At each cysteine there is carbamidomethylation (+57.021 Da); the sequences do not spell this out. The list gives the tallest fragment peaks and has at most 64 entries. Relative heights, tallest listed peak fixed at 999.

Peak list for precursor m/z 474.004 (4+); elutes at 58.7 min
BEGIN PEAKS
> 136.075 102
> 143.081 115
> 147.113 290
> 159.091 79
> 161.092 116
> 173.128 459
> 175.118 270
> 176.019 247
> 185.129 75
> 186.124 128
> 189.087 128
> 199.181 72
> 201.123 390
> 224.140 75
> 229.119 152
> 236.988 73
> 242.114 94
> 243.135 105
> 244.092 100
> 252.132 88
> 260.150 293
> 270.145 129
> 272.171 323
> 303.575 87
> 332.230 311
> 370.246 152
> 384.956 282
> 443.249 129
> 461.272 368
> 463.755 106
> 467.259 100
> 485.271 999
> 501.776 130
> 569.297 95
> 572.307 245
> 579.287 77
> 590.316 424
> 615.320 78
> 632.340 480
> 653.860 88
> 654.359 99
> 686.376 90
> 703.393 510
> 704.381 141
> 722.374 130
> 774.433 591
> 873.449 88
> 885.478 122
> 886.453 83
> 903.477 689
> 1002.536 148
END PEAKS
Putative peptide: KLQDFASTVEALEEGKK
Assignment confidence: firm, 99%
Modifications: none
Elemental formula: C83H137N21O29
Matched intensity: 70%
Cleavages seen: 11 of 16
Protein: Myosin-11 (MYH11, P35749)
Residues: 1379-1395
Ions assigned:
147.113	y1
161.092	internal-ST-CO
173.128	internal-TV-CO
185.129	internal-AL
186.124	internal-GK
189.087	internal-ST
201.123	internal-TV
229.119	internal-VE
243.135	b4++
244.092	internal-QD
332.230	y3
370.246	b3
461.272	y4
467.259	b4-H2O
485.271	b4
501.776	y9++
572.307	y5-H2O
590.316	y5
615.320	b5-NH3
632.340	b5
686.376	y6-NH3
703.393	y6
774.433	y7
873.449	b8-H2O
885.478	y8-H2O
886.453	y8-NH3
903.477	y8
1002.536	y9

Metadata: Sample origin: Homo sapiens. Human aortic valve leaflets from heart transplant donors (controls) and from patients with calcific aortic valve disease, the latter split into noncalcified and calcified regions, were profiled by extracellular matrix proteomics to study hyalectan remodelling. This dataset holds the guanidine hydrochloride (core matrisome) extracts. Experimental condition: material: aortic valve leaflet; extract: 4 M guanidine hydrochloride extract (core matrisome), deglycosylated. Protease: trypsin. Instrument and fragmentation method: Q Exactive HF, HCD.